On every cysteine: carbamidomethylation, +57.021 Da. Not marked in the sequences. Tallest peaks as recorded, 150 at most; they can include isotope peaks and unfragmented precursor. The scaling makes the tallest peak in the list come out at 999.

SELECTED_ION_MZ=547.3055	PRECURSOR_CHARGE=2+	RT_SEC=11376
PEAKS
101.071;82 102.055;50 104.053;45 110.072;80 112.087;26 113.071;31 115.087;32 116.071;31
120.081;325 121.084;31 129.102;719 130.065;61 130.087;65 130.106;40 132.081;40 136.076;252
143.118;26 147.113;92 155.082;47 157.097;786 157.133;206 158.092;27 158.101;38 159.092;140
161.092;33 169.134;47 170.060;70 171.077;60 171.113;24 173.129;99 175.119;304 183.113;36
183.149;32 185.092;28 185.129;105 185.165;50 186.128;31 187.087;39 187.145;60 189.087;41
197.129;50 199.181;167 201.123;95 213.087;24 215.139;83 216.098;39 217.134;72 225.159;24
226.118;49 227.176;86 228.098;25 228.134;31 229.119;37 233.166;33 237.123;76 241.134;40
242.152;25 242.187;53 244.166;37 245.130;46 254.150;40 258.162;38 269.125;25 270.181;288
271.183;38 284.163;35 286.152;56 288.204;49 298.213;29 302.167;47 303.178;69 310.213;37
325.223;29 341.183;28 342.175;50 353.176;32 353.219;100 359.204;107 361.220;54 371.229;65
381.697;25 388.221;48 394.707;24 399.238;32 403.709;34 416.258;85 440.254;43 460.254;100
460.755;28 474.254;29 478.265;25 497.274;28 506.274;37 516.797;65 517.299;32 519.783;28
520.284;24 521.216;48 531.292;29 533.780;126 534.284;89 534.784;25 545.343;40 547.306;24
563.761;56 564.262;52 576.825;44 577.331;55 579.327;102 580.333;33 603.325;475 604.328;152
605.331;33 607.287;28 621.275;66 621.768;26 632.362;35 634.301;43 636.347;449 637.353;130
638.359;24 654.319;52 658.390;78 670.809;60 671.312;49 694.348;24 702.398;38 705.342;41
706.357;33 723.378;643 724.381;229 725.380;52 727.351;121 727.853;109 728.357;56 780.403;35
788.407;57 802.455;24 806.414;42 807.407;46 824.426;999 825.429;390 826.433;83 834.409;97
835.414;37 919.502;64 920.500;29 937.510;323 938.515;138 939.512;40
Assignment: [Carbamyl]-LLTSGYLQR (very strong)
Precursor error: +3.4 ppm
Explained intensity: 55%
Bond coverage: 8 of 8
Source protein: Ubiquitin thioesterase OTUB1 (OTUB1, Q96FW1)
Order taken from the database: none
Annotated peaks: 101.071 = imm. Q | 112.087 = imm. R-NH3 | 129.102 = a1 | 130.106 = a1 isotope | 136.076 = imm. Y | 157.097 = b1 | 158.092 = y1-NH3 | 158.101 = b1 isotope | 161.092 = TS-CO internal | 171.077 = TS-H2O internal | 175.119 = y1 | 187.145 = LT-CO internal | 189.087 = TS internal | 197.129 = LT-H2O internal | 215.139 = LT internal | 242.152 = LQ internal | 242.187 = a2 | 270.181 = b2 | 271.183 = b2 isotope | 286.152 = y2-NH3 | 303.178 = y2 | 353.219 = b3-H2O | 371.229 = b3 | 399.238 = y3-NH3 | 403.709 = y7-H2O++ | 416.258 = y3 | 440.254 = b4-H2O | 460.254 = y8-H2O++ | 460.755 = y8-H2O++ isotope | 497.274 = b5-H2O | 547.306 = p++ | 579.327 = y4 | 580.333 = y4 isotope | 636.347 = y5 | 637.353 = y5 isotope | 638.359 = y5 2nd isotope | 706.357 = y6-NH3 | 723.378 = y6 | 724.381 = y6 isotope | 725.380 = y6 2nd isotope | 806.414 = y7-H2O | 807.407 = y7-NH3 | 824.426 = y7 | 825.429 = y7 isotope | 826.433 = y7 2nd isotope | 937.510 = y8 | 938.515 = y8 isotope | 939.512 = y8 2nd isotope

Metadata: The sample comes from Homo sapiens. Sample conditions: material: cell line; strain: SNU119. The peptides result from digestion with trypsin. Fragmentation mode: HCD.